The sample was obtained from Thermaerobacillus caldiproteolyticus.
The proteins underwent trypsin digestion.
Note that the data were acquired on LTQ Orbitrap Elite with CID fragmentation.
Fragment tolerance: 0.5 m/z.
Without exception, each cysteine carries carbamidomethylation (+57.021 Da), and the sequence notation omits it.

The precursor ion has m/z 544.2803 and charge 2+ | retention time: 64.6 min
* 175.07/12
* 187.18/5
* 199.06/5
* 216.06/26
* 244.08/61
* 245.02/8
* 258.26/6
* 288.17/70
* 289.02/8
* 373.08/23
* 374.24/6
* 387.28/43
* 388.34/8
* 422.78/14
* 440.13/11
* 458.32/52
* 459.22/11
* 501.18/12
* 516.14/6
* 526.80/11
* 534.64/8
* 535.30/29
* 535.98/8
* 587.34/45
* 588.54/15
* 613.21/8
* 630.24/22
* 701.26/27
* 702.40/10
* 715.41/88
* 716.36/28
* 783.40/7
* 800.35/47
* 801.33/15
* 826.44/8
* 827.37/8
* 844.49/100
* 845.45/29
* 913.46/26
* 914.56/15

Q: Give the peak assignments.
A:
175.07 → y1
288.17 → y2
387.28 → y3
458.32 → y4
587.34 → y5
715.41 → y6
844.49 → y7
422.78 → y7++
244.08 → b2
373.08 → b3
501.18 → b4
630.24 → b5
701.26 → b6
800.35 → b7
913.46 → b8
826.44 → y7-H2O
827.37 → y7-NH3
613.21 → b5-NH3
783.40 → b7-NH3
216.06 → a2
535.30 → p-H2O++
374.24 → b3 13C
388.34 → y3 13C
459.22 → y4 13C
588.54 → y5 13C
702.40 → b6 13C
716.36 → y6 13C
801.33 → b7 13C
845.45 → y7 13C
914.56 → b8 13C

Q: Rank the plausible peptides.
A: GWEQEAVLR
Confidence: 0.99

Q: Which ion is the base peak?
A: You are looking at y7 at m/z 844.49, which corresponds to the last 7 residues (EQEAVLR), charge 1+.